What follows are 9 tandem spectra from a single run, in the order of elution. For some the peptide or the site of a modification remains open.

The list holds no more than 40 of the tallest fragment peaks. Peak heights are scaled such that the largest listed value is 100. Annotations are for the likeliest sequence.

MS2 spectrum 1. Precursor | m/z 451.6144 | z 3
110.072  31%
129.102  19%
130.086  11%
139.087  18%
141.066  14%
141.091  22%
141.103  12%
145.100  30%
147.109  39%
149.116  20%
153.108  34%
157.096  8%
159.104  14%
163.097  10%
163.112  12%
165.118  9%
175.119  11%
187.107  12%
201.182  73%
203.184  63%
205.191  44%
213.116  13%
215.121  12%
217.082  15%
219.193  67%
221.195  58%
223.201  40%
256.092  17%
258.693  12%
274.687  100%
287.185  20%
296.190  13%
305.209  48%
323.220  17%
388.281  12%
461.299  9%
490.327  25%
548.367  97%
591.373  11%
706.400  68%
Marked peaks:
274.687	y2 2+
548.367	y2
706.400	b4
305.209	whole tag
490.327	b2
287.185	b3-H2O 2+
296.190	b3 2+
591.373	b3
Hits:
* K[+304.2054]GTDVPK[+304.2054] - 0.25

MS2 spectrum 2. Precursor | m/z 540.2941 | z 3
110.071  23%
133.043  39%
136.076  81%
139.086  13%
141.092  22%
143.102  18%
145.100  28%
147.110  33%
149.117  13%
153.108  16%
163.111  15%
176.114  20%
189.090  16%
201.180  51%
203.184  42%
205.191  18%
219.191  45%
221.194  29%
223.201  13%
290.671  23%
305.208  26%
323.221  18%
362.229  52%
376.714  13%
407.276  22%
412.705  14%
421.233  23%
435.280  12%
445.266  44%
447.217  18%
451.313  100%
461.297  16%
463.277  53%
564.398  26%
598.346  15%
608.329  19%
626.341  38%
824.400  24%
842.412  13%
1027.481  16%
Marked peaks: -
Hits: none found

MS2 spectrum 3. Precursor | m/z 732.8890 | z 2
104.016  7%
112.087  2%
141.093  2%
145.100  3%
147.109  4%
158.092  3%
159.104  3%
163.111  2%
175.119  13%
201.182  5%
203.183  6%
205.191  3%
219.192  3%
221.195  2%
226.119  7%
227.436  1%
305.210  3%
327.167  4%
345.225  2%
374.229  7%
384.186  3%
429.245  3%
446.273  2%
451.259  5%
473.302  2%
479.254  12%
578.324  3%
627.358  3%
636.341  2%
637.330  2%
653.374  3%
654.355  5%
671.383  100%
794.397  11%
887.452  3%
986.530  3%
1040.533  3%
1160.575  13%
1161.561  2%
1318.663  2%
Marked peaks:
671.383	y6
1160.575	b8-NH3
175.119	y1
479.254	b1
794.397	b4
226.119	int PQ
654.355	y6-NH3
451.259	a1
327.167	int PQT
429.245	y4-NH3
653.374	y6-H2O
158.092	y1-NH3
578.324	b2
986.530	y9
887.452	y8
305.210	whole tag
384.186	int PQTG
446.273	y4
345.225	y3
112.087	imm. R-NH3
Hits:
* [+304.2054]-C[+71.0371]VTDPQTGLR - 0.90

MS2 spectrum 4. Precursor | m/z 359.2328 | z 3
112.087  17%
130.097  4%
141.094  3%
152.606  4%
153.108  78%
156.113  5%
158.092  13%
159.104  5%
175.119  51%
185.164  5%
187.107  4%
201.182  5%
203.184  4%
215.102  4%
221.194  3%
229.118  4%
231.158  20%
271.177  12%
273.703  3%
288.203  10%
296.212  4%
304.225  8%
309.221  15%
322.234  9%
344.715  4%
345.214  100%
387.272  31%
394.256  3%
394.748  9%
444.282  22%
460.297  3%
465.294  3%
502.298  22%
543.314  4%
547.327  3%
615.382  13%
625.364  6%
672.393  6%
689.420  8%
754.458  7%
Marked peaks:
345.214	b4 2+
175.119	y1
387.272	y3
112.087	imm. R-NH3
158.092	y1-NH3
271.177	y2-NH3
288.203	y2
394.748	b5 2+
689.420	b4
672.393	b4-NH3
Hits:
* [+304.2054]-KAGQVIR - 0.20
* K[+304.2054]AGQVIR - 0.15
The fragments leave the site open.

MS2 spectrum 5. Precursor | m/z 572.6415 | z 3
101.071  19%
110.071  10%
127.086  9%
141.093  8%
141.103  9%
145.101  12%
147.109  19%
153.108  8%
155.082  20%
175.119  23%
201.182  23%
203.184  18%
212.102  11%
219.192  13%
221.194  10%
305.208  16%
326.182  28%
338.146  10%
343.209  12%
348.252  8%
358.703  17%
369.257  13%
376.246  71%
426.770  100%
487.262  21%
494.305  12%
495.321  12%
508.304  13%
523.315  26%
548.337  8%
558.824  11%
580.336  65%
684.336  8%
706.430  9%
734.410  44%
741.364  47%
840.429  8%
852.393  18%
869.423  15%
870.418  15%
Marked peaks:
376.246	b1
580.336	b3
741.364	y9
734.410	b5
326.182	y3-NH3
523.315	b2
175.119	y1
487.262	y5
155.082	int GP
101.071	imm. Q
852.393	y10-NH3
869.423	y10
495.321	a2
343.209	y3
212.102	int GPG
127.086	int GP-CO
348.252	a1
684.336	y8
Hits:
* [+304.2054]-AFGPGLQGGS[-18.0106]AGSPAR - 0.85

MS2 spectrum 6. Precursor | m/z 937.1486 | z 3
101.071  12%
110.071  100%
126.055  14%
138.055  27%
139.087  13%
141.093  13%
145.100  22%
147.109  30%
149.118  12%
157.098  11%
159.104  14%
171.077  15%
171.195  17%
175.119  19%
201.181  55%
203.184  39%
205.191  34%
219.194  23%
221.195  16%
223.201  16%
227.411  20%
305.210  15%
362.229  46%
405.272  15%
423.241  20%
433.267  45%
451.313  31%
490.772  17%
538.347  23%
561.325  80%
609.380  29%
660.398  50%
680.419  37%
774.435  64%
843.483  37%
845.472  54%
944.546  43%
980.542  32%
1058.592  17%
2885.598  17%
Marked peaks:
110.071	imm. H
561.325	b3
774.435	b5
845.472	b6
660.398	b4
362.229	b1
433.267	b2
944.546	b7
843.483	y5
680.419	y4
980.542	y6
451.313	y1
609.380	y3
538.347	y2
490.772	y6 2+
1058.592	b8
305.210	whole tag
405.272	a2
101.071	imm. Q
Hits:
* [+304.2054]-GAQVNAVNQN[+0.9840]GC[+57.0215]TPLHYAASK[+304.2054] - 0.85

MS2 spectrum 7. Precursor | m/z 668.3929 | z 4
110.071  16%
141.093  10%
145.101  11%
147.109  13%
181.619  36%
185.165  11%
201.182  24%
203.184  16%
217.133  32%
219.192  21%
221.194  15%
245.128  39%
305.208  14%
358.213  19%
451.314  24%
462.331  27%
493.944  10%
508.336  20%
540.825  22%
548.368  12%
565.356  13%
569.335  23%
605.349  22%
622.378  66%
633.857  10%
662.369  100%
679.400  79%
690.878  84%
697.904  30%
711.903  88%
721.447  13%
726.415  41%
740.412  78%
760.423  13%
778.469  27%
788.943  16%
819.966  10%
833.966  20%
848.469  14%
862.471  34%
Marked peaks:
690.878	b6 2+
740.412	b7 2+
622.378	y3
862.471	b9 2+
451.314	y1
569.335	b4 2+
605.349	y3-NH3
788.943	b8 2+
305.208	whole tag
721.447	y4
565.356	y2
633.857	b5 2+
Hits:
* [+304.2054]-VK[+304.2054]ED[+57.0215]ENVPFLLVGNK[+304.2054] - 0.25
* [+304.2054]-VK[+304.2054]E[+57.0215]DENVPFLLVGNK[+304.2054] - 0.25
* [+304.2054]-VK[+304.2054]EDE[+57.0215]NVPFLLVGNK[+304.2054] - 0.25
The fragments leave the site open.

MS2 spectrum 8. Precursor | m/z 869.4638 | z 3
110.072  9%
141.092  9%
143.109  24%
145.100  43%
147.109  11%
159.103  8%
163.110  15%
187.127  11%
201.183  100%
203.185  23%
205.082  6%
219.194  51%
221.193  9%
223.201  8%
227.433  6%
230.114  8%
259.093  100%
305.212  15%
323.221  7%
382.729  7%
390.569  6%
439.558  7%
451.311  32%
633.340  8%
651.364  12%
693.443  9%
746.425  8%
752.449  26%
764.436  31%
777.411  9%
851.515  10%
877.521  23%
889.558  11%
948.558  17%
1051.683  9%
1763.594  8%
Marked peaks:
451.311	y1
764.436	b5
752.449	y4
877.521	b6
948.558	b7
305.212	whole tag
651.364	b4
851.515	y5
633.340	b4-H2O
746.425	b5-H2O
Hits:
* [+304.2054]-STASLLATQ[+0.9840]ESDVM[+15.9949]VGPFK[+304.2054] - 0.50
* [+304.2054]-STASLLATQESDVM[+15.9949]VGPFK[+304.2054] via the M+1 peak - 0.35
Deamidation and a 13C precursor both add about 1 Da.

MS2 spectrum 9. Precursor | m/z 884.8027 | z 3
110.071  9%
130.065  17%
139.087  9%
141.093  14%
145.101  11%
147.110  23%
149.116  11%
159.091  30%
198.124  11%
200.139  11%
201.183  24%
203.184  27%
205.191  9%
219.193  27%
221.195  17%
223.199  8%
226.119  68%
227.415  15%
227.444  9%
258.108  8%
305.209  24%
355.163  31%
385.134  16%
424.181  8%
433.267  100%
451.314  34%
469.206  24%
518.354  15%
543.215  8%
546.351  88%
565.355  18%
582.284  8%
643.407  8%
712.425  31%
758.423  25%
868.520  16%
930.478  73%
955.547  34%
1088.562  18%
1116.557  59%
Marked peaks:
433.267	b1
546.351	b2
930.478	b6
226.119	int PQ
1116.557	b7
451.314	y1
955.547	y6
712.425	y3
159.091	imm. W
758.423	b4
305.209	whole tag
1088.562	a7
565.355	y2
385.134	int PN[+0.9840]GD
868.520	y5
518.354	a2
198.124	int PQ-CO
258.108	int QE
643.407	b3
582.284	int PQENI
Hits:
* [+304.2054]-QLPN[+0.9840]GDWPQENISGVFNK[+304.2054] - 0.98

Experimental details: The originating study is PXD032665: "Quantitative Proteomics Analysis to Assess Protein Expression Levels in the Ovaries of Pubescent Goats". Sample species: Capra hircus. Proteolysis was carried out with trypsin. The mass spectrometer was Q Exactive HF.